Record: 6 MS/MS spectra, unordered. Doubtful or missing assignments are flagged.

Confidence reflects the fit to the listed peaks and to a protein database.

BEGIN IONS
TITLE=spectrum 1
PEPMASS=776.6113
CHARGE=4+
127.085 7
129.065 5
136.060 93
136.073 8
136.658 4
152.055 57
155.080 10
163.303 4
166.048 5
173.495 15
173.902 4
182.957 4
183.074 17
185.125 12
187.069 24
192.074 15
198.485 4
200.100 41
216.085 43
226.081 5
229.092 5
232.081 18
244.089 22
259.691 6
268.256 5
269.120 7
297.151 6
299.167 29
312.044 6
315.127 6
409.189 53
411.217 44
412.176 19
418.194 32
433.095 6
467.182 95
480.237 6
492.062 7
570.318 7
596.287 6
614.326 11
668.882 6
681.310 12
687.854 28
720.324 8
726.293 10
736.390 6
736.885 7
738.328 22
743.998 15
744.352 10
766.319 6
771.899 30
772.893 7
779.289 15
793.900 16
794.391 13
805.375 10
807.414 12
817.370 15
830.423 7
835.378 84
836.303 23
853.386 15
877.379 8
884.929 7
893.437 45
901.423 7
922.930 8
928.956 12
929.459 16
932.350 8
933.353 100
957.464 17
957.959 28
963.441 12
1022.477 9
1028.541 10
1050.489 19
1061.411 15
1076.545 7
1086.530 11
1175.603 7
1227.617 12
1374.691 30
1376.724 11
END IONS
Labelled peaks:
- y1, 185.125
- y3, 411.217
- y7, 779.289
- y8, 836.303
- y9, 933.353
- y9(2+), 467.182
- y11, 1061.411
- b2, 200.100
- b3, 299.167
- b10, 1028.541
- b13, 1227.617
- b13(2+), 614.326
- b14, 1374.691
- b14(2+), 687.854
- b15(2+), 736.390
- b16(2+), 771.899
- b17(2+), 807.414
- b19(2+), 893.437
- b20(2+), 928.956
- b21(2+), 957.464
- b23(2+), 1050.489
- y4-H3PO4, 480.237
- y7-H3PO4, 681.310
- y9-H3PO4, 835.378
- y9-H3PO4(2+), 418.194
- y11-H3PO4, 963.441
- b2-NH3, 183.074
- b19-NH3(2+), 884.929
- int. PG-CO, 127.085
- int. AG, 129.065
- int. PG, 155.080
- int. DA, 187.069
- int. AGD, 244.089
- int. PGGG, 269.120
- int. PAAG, 297.151
- int. AAGD, 315.127
- int. PAAGD, 412.176
- b15(2+) isotope, 736.885
- b20(2+) isotope, 929.459
- b21(2+) isotope, 957.959
ID: AQVLATIHGHAGAFPAAGDAGEGAPGGGSS(+79.97)PER(+10.01) (highly likely) / AQVLATIHGHAGAFPAAGDAGEGAPGGGS(+79.97)SPER(+10.01) (less likely)
Localization is not certain.
Residues the ladder does not order: A1-Q2, L4-H10, A11-A13, G18-D19, G27-S30, P31-E32

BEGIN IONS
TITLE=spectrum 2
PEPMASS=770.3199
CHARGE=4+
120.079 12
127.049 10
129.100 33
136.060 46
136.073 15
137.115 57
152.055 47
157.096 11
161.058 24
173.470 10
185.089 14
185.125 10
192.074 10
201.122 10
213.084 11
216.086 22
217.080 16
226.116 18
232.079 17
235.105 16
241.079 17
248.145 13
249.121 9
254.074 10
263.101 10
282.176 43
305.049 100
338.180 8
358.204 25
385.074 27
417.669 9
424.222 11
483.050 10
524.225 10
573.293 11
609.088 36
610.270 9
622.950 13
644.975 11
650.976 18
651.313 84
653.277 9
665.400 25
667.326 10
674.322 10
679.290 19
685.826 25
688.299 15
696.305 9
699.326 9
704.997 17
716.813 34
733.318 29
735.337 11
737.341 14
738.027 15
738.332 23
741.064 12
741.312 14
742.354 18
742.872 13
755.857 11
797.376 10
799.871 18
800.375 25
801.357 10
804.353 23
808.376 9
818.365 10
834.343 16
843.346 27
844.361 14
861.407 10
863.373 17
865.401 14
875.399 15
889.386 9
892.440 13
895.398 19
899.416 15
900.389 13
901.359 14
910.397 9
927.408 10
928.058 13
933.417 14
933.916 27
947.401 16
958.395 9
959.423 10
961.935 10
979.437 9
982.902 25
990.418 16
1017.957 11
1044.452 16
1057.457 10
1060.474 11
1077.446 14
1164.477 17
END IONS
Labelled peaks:
- y3, 358.204
- y5, 573.293
- y6, 733.318
- y7, 804.353
- y8, 875.399
- y9, 990.418
- y10, 1077.446
- y11, 1164.477
- b2, 201.122
- b3, 338.180
- b7, 834.343
- b7(2+), 417.669
- b8, 947.401
- b9, 1060.474
- b12(2+), 688.299
- b13(2+), 716.813
- b16(2+), 901.359
- y1-H2O, 129.100
- b12-H2O(2+), 679.290
ID: LSHEDDHILEDAGSS(+79.97)DISSDAAC(+57.02)TNPNK (about even) / LSHEDDHILEDAGS(+79.97)SDISSDAAC(+57.02)TNPNK (about even) / LSHEDDHILEDAGSSDIS(+79.97)SDAAC(+57.02)TNPNK (less likely)
Localization is not certain.

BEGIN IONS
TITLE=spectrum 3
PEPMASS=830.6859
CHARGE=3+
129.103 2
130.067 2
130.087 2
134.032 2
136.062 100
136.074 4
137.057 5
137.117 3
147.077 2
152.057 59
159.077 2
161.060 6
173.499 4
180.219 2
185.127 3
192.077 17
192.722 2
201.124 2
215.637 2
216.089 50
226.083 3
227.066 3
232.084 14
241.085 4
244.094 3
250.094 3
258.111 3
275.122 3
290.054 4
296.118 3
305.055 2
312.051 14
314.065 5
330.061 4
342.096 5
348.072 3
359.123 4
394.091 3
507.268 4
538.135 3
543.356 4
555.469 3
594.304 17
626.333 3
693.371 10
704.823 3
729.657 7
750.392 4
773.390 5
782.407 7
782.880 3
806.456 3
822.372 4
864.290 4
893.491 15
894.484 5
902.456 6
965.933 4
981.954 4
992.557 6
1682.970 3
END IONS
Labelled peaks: no ion series assigned
ID: unassigned

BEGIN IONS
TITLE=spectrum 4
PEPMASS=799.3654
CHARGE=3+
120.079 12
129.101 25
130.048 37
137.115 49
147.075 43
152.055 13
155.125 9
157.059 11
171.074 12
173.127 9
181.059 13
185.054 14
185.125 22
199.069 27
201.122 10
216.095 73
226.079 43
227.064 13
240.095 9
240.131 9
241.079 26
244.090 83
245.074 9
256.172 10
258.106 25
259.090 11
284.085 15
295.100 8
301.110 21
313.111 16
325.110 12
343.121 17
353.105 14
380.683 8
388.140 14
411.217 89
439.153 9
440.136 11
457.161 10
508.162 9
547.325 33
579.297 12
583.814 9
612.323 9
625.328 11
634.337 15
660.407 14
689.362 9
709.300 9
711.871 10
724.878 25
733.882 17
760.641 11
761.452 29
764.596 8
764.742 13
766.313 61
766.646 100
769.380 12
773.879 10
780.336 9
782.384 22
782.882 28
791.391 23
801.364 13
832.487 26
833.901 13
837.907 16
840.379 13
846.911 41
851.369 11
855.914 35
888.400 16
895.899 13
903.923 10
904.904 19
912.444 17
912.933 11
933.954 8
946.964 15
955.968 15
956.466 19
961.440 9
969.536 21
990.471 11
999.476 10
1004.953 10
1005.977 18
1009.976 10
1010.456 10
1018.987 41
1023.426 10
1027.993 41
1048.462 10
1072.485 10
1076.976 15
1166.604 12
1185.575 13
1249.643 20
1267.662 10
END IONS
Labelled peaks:
- y1, 185.125
- y3, 411.217
- y4, 547.325
- y5, 660.407
- y6, 761.452
- y7, 832.487
- y8, 969.536
- y13(2+), 782.882
- y14(2+), 840.379
- y15(2+), 904.904
- y16(2+), 961.440
- y17(2+), 1004.953
- y18(2+), 1048.462
- y19(2+), 1076.976
- b2, 244.090
- b3, 301.110
- b4, 388.140
- y10-H3PO4, 1166.604
- y10-H3PO4(2+), 583.814
- y11-H3PO4, 1267.662
- y11-H3PO4(2+), 634.337
- y13-H3PO4(2+), 733.882
- y13-H2O(2+), 773.879
- y14-H3PO4(2+), 791.391
- y15-H3PO4(2+), 855.914
- y15-H2O(2+), 895.899
- y16-H3PO4(2+), 912.444
- y17-H3PO4(2+), 955.968
- y18-H3PO4(2+), 999.476
- y19-H3PO4(2+), 1027.993
- b2-H2O, 226.079
- b2-NH3, 227.064
- b3-NH3, 284.085
- b5-H2O, 457.161
- a2, 216.095
- int. SI-CO, 173.127
- int. SI, 201.122
- int. ED, 245.074
- y16-H3PO4(2+) isotope, 912.933
- y17-H3PO4(2+) isotope, 956.466
ID: NEGSSIEDAQTS(+79.97)QHATLK(+8.01)PER(+10.01) (almost certain)
Residues the ladder does not order: N1-E2, A9-Q13, P19-E20

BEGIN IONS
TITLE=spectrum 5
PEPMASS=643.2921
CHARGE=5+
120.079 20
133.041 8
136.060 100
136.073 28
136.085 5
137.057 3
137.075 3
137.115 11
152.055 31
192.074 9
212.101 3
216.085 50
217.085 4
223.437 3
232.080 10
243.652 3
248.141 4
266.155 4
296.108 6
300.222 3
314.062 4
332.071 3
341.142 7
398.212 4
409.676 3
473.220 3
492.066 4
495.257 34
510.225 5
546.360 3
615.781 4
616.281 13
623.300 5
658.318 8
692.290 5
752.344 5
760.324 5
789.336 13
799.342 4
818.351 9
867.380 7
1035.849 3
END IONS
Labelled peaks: no ion series assigned
ID: unknown

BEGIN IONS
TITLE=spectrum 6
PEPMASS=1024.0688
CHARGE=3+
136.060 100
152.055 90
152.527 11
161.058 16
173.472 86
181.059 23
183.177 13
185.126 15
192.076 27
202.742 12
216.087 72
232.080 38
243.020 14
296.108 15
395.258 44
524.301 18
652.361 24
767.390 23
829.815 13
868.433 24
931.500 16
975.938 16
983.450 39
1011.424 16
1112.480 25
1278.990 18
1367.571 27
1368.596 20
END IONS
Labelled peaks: no ion series assigned
ID: unknown

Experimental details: Taxonomy: Homo sapiens. Data acquired on Orbitrap Fusion.